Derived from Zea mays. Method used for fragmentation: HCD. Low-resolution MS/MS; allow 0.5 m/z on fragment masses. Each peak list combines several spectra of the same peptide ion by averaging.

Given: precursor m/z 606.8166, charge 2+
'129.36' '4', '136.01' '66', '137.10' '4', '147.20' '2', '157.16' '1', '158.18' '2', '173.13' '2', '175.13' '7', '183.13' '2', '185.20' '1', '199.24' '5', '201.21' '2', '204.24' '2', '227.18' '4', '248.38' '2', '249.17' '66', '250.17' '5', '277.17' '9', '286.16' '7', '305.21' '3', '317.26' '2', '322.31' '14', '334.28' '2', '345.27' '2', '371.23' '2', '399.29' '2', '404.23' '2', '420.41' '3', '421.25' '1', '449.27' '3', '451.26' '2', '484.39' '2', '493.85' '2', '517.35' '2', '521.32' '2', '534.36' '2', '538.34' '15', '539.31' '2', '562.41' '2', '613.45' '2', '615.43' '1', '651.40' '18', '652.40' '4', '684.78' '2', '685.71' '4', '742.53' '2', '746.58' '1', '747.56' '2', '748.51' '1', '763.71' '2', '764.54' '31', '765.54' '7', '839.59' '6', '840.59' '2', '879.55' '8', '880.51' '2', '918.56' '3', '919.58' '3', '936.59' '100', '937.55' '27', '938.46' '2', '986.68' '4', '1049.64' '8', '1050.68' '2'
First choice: YIGDLLSEFR - 99%
Molecular formula: C56H85N13O17
Monoisotopic mass: 1211.6186 Da
Matched intensity: 67%
Stretches of unproven order: none
Labelled peaks:
158.18  y1-NH3
175.13  y1
249.17  a2
277.17  b2
305.21  y2-NH3
322.31  y2
449.27  b4
451.26  y3
538.34  y4
539.31  y4+i
651.40  y5
652.40  y5+i
764.54  y6
765.54  y6+i
879.55  y7
880.51  y7+i
918.56  y8-H2O
919.58  y8-NH3
936.59  y8
937.55  y8+i
1049.64  y9
1050.68  y9+i